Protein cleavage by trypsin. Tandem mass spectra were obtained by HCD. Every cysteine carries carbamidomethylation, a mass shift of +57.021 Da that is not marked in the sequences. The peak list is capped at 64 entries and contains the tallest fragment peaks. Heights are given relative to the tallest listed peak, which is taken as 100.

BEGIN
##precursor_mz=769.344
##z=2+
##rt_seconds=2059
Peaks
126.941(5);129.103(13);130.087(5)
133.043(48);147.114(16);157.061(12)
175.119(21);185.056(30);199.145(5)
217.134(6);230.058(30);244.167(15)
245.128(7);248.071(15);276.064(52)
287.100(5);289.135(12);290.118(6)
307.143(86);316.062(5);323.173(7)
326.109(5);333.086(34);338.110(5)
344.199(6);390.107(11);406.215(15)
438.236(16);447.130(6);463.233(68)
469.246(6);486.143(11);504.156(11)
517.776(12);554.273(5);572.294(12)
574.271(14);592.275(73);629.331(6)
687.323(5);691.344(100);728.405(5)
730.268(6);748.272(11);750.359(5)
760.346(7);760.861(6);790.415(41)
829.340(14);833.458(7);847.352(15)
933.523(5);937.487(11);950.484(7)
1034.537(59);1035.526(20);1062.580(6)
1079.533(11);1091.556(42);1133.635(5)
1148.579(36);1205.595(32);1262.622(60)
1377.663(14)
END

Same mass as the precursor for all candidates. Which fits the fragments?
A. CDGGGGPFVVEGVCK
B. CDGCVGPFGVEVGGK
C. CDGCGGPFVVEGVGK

Answer: A (CDGGGGPFVVEGVCK). Count the b and y ions that match: 23 for A, 6 for B and 7 for C.

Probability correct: 99%
Fragment ions: 129.103: y1-H2O; 130.087: y1-NH3; 133.043: a1; 147.114: y1; 199.145: int(VV); 217.134: int(PF-CO); 245.128: int(PF); 248.071: a2; 276.064: b2; 287.100: int(DGGG); 289.135: y2-H2O; 290.118: y2-NH3; 307.143: y2; 333.086: b3; 344.199: int(PFV); 390.107: b4; 406.215: y3; 447.130: b5; 463.233: y4; 469.246: y8++; 486.143: b6-H2O; 504.156: b6; 517.776: y9++; 574.271: y5-H2O; 592.275: y5; 629.331: int(PFVVEG); 691.344: y6; 730.268: b8-H2O; 748.272: b8; 760.346: p-H2O++; 790.415: y7; 829.340: b9-H2O; 847.352: b9; 937.487: y8; 1034.537: y9; 1091.556: y10; 1148.579: y11; 1205.595: y12; 1262.622: y13; 1377.663: y14